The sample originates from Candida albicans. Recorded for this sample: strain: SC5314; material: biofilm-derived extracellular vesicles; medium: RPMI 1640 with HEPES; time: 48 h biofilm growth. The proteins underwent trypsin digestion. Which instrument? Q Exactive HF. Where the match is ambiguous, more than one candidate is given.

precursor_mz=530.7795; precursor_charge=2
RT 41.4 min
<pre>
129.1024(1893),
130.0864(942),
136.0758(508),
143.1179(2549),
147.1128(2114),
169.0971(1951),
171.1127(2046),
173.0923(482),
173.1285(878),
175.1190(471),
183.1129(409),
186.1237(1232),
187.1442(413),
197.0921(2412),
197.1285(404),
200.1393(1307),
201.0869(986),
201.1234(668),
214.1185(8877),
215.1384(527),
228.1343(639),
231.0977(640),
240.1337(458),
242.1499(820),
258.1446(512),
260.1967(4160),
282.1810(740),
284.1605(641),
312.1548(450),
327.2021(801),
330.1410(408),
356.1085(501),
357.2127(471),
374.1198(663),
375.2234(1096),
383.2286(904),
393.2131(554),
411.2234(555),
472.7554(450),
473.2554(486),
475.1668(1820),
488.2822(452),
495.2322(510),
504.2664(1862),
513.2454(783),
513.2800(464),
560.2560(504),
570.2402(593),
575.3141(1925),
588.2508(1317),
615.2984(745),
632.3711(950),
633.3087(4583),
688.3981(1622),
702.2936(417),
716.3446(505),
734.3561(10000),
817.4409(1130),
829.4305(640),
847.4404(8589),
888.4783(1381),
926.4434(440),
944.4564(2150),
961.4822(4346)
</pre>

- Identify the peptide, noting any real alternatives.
  1. VNLTEEDIK: 99%

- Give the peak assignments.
  129.1024 y1-H2O, 130.0864 y1-NH3, 147.1128 y1, 186.1237 a2, 187.1442 internal-LT-CO, 197.0921 b2-NH3, 197.1285 internal-LT-H2O, 200.1393 internal-NL-CO, 214.1185 b2, 215.1384 internal-LT, 228.1343 internal-NL, 231.0977 internal-TE, 260.1967 y2, 327.2021 b3, 356.1085 internal-EED-H2O, 357.2127 y3-H2O, 374.1198 internal-EED, 375.2234 y3, 411.2234 b4-NH3, 475.1668 internal-TEED, 504.2664 y4, 615.2984 y5-H2O, 633.3087 y5, 716.3446 y6-H2O, 734.3561 y6, 829.4305 y7-H2O, 847.4404 y7, 944.4564 y8-NH3, 961.4822 y8

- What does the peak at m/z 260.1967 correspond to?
  m/z 260.1967: y2, the last 2 residues (IK), charge 1+.

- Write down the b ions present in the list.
  b2 and b3.

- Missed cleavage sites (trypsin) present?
  Count: 0.

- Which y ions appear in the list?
  y1, y2, y3, y4, y5, y6, y7 and y8.